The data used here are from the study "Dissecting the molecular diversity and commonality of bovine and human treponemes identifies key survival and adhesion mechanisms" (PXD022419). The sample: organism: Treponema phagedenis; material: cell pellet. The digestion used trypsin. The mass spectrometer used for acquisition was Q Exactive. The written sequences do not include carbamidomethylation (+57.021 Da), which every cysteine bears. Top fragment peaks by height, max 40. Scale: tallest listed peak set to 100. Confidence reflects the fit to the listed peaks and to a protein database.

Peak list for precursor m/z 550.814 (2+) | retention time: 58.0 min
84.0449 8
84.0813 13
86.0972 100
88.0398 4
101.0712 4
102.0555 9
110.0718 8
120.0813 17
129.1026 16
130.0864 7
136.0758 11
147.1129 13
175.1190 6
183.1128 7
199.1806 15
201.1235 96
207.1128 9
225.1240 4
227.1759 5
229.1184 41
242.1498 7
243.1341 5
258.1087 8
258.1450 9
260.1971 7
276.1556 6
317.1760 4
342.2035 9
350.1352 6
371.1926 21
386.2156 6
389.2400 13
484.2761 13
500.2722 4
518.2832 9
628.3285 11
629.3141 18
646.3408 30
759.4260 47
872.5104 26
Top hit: DLLIQEIEK (0.99)
Formula: C49H85N11O17
Theoretical neutral mass: 1099.6125 Da
Share of listed intensity explained: 88%
From protein: D-alanine--D-alanine ligase (ddl, A0A0B7GXS3)
Stretches of unproven order: D1-L2
Fragment annotation: Imm-E-18 at 84.0449; Imm-K-17 at 84.0813; Imm-L/I at 86.0972; a1 at 88.0398; Imm-Q at 101.0712; Imm-E at 102.0555; y1-18 at 129.1026; y1-17 at 130.0864; y1 at 147.1129; int LL-28 at 199.1806; a2 at 201.1235; int EI-18 at 225.1240; int LL at 227.1759; b2 at 229.1184; int IQ at 242.1498; int EI at 243.1341; int QE at 258.1087; y2-18 at 258.1450; y2 at 276.1556; b3 at 342.2035; int IQE at 371.1926; y3 at 389.2400; int LIQE at 484.2761; y4-18 at 500.2722; y4 at 518.2832; y5-18 at 628.3285; y5-17 at 629.3141; y5 at 646.3408; y6 at 759.4260; y7 at 872.5104